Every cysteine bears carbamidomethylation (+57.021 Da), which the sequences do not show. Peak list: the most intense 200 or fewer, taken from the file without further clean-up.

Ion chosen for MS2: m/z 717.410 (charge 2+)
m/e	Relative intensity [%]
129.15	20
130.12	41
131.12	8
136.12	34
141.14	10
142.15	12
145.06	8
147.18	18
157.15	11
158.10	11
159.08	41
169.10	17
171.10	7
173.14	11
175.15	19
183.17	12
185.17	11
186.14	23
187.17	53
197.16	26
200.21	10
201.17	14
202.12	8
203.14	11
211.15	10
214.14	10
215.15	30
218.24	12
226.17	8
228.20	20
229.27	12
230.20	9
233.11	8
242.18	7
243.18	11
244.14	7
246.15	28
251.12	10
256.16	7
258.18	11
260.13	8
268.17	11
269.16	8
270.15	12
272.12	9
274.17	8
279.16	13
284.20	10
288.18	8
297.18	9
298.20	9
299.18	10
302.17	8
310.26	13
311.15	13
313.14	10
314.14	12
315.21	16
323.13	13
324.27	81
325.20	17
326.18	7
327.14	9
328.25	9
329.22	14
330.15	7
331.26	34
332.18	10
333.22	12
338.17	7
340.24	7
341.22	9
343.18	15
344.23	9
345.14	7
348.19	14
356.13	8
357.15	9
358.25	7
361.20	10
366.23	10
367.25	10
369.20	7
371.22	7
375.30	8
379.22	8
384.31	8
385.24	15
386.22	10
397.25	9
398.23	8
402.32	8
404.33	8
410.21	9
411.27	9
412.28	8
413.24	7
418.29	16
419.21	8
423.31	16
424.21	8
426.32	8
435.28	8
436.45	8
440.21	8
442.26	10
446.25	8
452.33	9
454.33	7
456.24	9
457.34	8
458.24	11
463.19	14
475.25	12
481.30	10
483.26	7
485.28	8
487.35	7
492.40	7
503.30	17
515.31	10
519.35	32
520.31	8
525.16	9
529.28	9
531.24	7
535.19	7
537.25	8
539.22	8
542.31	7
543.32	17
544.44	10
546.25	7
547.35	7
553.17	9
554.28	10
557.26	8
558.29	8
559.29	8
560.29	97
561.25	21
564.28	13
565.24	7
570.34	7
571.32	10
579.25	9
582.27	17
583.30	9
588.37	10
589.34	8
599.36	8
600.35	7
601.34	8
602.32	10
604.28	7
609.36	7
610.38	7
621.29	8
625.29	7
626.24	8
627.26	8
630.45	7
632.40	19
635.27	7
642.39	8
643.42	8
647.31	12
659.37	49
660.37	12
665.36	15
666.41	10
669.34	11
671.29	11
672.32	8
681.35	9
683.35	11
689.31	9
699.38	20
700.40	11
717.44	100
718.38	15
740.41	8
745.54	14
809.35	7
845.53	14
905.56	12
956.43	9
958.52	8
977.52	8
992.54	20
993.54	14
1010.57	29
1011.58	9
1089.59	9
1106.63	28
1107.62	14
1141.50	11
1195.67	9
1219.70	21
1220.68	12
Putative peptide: ITLNSCLITSLAK
Match confidence: confident
Calculated monoisotopic mass: 1432.7960 Da | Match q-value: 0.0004 | From protein: Probable enoyl-CoA hydratase, mitochondrial (Tb03.48K5.550, Q582Q0) | Protein's organism: Trypanosoma brucei | Residues whose order the peaks leave open: I1-T2
Peak assignments:
147.18  y1
218.24  y2
331.26  y3
418.29  y4
519.35  y5
632.40  y6
745.54  y7
905.56  y8
992.54  y9
1106.63  y10
1219.70  y11
215.15  b2
328.25  b3
442.26  b4
529.28  b5
689.31  b6
129.15  y1-H2O
130.12  y1-NH3
200.21  y2-H2O
201.17  y2-NH3
197.16  b2-H2O
310.26  b3-H2O
187.17  a2
520.31  y5 isotope
993.54  y9 isotope
1107.62  y10 isotope
1220.68  y11 isotope

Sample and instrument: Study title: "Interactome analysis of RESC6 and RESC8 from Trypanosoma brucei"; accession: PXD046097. Source species: Trypanosoma brucei. Sample details: strain: procyclic form 29-13; material: mitochondrial extract; extract: streptavidin pulldown of biotinylated proteins; genotype: RESC8-TurboID, RESC14 RNAi. The proteins underwent trypsin digestion. Precursors were fragmented using HCD; instrument: Orbitrap Fusion Lumos. Expect fragment mass errors of up to 0.5 m/z.